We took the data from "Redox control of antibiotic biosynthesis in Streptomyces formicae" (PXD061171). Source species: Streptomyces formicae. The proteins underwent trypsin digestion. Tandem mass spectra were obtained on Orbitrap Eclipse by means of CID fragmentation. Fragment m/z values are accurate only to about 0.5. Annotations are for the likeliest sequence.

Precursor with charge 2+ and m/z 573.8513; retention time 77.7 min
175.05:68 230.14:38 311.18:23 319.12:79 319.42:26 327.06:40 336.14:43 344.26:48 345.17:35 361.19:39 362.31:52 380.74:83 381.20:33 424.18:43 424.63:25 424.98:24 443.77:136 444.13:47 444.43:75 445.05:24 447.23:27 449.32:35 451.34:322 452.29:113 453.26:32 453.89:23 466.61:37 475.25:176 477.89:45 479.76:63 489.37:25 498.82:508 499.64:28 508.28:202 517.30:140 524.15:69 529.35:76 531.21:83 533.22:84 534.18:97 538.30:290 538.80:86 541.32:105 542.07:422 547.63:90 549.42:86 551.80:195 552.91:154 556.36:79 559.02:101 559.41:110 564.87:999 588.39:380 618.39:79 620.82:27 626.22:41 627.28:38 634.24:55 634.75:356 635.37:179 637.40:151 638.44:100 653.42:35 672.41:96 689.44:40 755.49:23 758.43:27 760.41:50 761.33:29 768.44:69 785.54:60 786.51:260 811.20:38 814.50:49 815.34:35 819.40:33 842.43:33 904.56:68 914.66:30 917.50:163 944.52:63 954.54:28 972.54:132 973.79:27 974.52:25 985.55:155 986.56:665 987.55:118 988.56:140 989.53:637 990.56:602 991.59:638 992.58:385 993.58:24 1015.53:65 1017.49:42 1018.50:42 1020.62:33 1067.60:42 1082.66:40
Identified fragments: 175.05 y1+ +R; 361.19 y2+ +W; 559.41 y4+ +PT; 672.41 y5+ +L; 785.54 y6+ +L; 362.31 b1+ +[+304.2071]-G; 475.25 b2+ +L; 588.39 b3+ +L; 786.51 b5+ +PT; 972.54 b6+ +W; 541.32 y4-H2O+; 954.54 b6-H2O+; 447.23 a2+; 564.87 precursor-H2O++
Rank 1: [+304.2071]-GLLPTWR
Estimated probability: 0.99
Precursor error: -0.1 ppm | Matched intensity: 21% | Cleavages seen: 5 of 6 | Residues the ladder does not order: P4-T5